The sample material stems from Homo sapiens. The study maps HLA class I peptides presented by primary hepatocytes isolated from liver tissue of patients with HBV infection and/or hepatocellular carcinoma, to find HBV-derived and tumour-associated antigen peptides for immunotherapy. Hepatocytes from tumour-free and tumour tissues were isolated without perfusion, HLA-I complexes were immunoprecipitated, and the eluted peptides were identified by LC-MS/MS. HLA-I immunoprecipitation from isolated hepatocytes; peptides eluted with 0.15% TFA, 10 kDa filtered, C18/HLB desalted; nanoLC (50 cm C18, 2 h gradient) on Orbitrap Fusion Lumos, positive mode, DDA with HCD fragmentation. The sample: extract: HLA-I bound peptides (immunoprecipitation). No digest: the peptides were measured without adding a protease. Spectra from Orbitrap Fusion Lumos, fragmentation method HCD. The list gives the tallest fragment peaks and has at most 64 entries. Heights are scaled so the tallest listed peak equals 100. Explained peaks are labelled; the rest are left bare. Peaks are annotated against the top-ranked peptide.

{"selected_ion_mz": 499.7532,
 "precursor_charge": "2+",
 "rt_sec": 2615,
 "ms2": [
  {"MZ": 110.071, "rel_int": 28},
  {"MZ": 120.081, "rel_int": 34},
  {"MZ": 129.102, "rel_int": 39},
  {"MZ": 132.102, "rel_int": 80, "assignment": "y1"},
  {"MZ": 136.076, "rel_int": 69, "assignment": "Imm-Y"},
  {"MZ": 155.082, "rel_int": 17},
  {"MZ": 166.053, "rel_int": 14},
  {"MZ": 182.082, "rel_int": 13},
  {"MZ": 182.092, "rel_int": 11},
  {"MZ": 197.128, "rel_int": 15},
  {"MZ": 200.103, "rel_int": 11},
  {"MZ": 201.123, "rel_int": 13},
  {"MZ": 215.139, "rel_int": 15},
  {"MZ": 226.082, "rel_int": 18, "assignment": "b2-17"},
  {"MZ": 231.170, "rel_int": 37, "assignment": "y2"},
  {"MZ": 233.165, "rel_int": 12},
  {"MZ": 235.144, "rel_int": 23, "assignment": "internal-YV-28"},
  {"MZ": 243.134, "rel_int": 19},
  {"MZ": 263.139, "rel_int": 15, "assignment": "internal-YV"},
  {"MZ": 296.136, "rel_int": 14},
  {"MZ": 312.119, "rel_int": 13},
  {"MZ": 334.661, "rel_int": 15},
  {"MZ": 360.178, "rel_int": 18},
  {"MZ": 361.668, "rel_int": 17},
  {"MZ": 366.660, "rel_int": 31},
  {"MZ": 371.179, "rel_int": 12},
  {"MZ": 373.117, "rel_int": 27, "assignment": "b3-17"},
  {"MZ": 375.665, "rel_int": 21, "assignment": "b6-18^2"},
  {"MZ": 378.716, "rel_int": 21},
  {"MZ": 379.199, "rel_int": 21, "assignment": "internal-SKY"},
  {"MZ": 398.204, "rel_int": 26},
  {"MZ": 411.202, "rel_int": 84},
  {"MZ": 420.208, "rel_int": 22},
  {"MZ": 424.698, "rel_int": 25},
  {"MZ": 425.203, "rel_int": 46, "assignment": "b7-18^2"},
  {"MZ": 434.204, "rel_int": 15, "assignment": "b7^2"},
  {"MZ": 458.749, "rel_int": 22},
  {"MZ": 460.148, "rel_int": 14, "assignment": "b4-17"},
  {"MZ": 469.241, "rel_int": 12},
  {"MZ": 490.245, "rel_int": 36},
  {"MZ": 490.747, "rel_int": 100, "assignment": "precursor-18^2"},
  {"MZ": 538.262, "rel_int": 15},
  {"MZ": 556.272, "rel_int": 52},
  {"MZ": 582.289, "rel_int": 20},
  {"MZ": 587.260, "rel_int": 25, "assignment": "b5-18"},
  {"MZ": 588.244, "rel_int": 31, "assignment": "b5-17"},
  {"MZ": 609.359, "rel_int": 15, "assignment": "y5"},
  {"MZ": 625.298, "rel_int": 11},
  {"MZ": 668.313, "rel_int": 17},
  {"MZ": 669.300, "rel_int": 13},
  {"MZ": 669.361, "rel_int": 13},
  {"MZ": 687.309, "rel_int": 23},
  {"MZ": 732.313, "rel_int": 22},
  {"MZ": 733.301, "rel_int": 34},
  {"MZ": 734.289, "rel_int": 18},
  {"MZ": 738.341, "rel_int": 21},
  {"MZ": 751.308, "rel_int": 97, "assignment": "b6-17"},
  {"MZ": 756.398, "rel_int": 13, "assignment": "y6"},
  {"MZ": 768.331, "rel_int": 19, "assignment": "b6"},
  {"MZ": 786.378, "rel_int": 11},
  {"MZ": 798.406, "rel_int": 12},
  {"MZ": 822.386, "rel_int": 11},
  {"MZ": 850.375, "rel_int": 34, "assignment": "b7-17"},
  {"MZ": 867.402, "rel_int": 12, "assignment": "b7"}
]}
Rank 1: QNM(ox)SKYVL [near certain]
Modified residues: oxidation on M3 | Bond coverage: 4 of 7 | Residues the ladder does not order: Q1-N2, S4-Y6